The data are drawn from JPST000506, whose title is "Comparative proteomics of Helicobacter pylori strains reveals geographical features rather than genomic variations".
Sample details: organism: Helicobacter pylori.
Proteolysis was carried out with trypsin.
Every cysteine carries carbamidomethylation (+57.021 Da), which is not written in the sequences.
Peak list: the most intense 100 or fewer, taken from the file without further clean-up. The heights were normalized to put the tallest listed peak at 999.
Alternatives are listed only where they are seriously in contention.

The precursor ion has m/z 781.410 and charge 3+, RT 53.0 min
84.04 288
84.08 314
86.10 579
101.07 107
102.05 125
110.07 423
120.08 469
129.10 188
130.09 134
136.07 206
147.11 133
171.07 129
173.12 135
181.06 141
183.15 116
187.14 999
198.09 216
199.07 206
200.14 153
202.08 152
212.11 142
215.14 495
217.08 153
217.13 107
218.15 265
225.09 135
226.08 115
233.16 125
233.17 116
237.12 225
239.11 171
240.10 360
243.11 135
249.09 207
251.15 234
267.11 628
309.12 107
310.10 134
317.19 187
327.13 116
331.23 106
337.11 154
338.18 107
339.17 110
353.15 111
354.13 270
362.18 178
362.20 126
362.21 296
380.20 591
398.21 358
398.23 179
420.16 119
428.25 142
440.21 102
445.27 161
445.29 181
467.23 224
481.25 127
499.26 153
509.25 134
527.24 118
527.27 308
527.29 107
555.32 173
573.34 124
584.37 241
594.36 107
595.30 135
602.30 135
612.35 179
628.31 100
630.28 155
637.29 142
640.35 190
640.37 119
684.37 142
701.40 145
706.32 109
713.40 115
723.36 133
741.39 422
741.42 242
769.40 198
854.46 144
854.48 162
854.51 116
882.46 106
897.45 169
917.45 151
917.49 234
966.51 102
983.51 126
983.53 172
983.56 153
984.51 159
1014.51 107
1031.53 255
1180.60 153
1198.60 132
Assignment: TLFIHELEQSLNSEQQNLAK [near certain]
Modified residues: none
Formula: C102H164N28O35
Backbone bonds with an ion: 15 of 19
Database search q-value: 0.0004
Observed mass: 2341.208 Da
Fragment ions: 84.04 [immonium E-H2O], 84.08 [immonium K-NH3], 86.10 [immonium L/I], 101.07 [y2-NH3 2+], 102.05 [immonium E], 110.07 [immonium H], 120.08 [immonium F], 129.10 [y1-H2O], 130.09 [y1-NH3], 147.11 [y1], 187.14 [a2], 200.14 [y2-H2O], 215.14 [b2], 218.15 [y2], 331.23 [y3], 362.18 [int IHE-H2O], 362.20 [b6-H2O 2+], 362.21 [b3], 380.20 [int IHE], 398.21 [int FIH], 428.25 [y4-NH3], 445.27 [y4], 527.27 [int FIHE], 573.34 [y5], 594.36 [b5-H2O], 612.35 [b5], 684.37 [y6-NH3], 701.40 [y6], 713.40 [b12 2+], 723.36 [b6-H2O], 741.39 [b6], 854.48 [b7], 917.45 [y8], 983.51 [b8], 1014.51 [y9-NH3], 1031.53 [y9], 1180.60 [b10-H2O], 1198.60 [b10]